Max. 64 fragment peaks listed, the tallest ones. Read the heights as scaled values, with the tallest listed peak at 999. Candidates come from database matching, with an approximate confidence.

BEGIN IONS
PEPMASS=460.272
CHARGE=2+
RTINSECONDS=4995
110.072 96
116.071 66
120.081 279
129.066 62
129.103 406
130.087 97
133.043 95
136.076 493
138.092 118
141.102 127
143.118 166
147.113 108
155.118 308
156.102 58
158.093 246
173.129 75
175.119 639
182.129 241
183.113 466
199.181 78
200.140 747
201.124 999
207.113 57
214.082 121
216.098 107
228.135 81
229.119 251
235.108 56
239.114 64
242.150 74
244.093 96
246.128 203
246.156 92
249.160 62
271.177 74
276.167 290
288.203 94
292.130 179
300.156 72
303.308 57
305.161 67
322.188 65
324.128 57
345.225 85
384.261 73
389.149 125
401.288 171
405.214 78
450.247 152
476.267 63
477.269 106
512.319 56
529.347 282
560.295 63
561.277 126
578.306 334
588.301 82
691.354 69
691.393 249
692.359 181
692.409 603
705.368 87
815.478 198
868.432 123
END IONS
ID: NLYQLIR (confidence 99%)
Formula: C42H70N12O11; Explained intensity: 32%; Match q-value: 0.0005; From protein: Unconventional myosin-Va (Myo5c, E9Q1F5); Location: 825-831; Taxon: Mus musculus; Order not shown by the fragments: N1-L2
Marked peaks: a2 = 200.140, y1 = 175.119, y5 = 692.409, Y immonium = 136.076, y4 = 529.347, y1-NH3 = 158.093, y3 = 401.288, y2 = 288.203, b2 = 228.135, LYQ internal = 405.214, y2-NH3 = 271.177, y3-NH3 = 384.261, y4-NH3 = 512.319

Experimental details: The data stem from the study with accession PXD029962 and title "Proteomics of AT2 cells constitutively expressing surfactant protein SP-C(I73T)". Taxonomy: Mus musculus. Sample conditions: strain: C57BL/6J; material: isolated lung alveolar type 2 cells; genotype: Sftpc I73T knock-in (I73T/CreERT). Cleavage enzyme: trypsin. Instrument used: Q Exactive HF. Fragmentation used: HCD.